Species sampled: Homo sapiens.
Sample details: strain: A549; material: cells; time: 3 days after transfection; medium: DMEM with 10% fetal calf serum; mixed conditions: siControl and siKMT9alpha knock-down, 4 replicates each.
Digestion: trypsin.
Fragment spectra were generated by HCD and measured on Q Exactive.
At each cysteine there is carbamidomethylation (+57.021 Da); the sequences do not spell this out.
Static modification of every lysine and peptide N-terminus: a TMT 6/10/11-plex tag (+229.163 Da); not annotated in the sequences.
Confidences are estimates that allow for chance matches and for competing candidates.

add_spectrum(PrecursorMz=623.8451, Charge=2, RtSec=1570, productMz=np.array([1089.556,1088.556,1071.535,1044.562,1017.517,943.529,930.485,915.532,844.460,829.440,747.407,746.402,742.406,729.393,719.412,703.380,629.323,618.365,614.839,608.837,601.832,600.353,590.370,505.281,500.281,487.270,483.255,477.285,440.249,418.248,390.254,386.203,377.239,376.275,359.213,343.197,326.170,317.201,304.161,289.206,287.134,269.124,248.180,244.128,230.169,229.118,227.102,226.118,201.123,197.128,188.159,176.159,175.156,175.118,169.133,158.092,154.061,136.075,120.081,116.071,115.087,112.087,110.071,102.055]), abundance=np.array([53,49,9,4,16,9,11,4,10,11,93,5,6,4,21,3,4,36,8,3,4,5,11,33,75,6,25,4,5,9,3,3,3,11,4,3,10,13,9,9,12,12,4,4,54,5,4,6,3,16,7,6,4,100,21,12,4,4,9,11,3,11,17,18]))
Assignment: STSLEPVER
Confidence: near certain
Molecular formula: C50[13C]4H92N13[15N]O19
Calculated monoisotopic mass: 1245.6768 Da
Share of listed intensity explained: 72%
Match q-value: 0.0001
Species: Homo sapiens
Observed mass: 1245.676 Da
Assignments: {"imm(E)": 102.055, "imm(R-NH3)": 112.087, "y1-NH3": 158.092, "internal-PV-CO": 169.133, "y1": 175.118, "internal-PV": 197.128, "internal-SL": 201.123, "internal-EP": 227.102, "internal-VE": 229.118, "cleaved tag": 230.169, "y2-NH3": 287.134, "a1": 289.206, "y2": 304.161, "b1": 317.201, "internal-EPV": 326.170, "y3-NH3": 386.203, "a2": 390.254, "b2": 418.248, "a3": 477.285, "y4-NH3": 483.255, "b3-H2O": 487.270, "y4": 500.281, "b3": 505.281, "a4": 590.370, "b4-H2O": 600.353, "precursor-H2O²⁺": 614.839, "b4": 618.365, "y5": 629.323, "a5": 719.412, "b5-H2O": 729.393, "y6": 742.406, "b5": 747.407, "y7": 829.440, "b6": 844.460, "a7": 915.532, "y8": 930.485, "b7": 943.529}